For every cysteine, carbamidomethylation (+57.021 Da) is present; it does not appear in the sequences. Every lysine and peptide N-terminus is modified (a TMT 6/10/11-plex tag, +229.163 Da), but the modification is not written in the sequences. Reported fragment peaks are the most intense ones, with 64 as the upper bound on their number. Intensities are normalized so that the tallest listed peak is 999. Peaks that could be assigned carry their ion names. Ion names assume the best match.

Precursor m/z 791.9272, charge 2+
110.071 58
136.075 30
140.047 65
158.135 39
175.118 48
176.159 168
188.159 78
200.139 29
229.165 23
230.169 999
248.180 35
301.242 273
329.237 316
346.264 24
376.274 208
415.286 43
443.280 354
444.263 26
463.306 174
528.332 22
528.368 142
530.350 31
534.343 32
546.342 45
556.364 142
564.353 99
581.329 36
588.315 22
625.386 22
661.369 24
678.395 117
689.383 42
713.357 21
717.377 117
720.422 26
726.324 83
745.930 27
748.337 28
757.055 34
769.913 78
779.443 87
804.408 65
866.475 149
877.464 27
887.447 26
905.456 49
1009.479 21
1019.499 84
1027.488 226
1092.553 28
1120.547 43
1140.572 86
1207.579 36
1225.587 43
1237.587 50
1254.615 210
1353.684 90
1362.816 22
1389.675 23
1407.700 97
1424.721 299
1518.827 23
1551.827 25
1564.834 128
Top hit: not identified

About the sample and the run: Sample origin: Nematostella vectensis. Experimental condition: material: decellularized mesoglea (extracellular matrix). The protease here was trypsin. The data come from Q Exactive.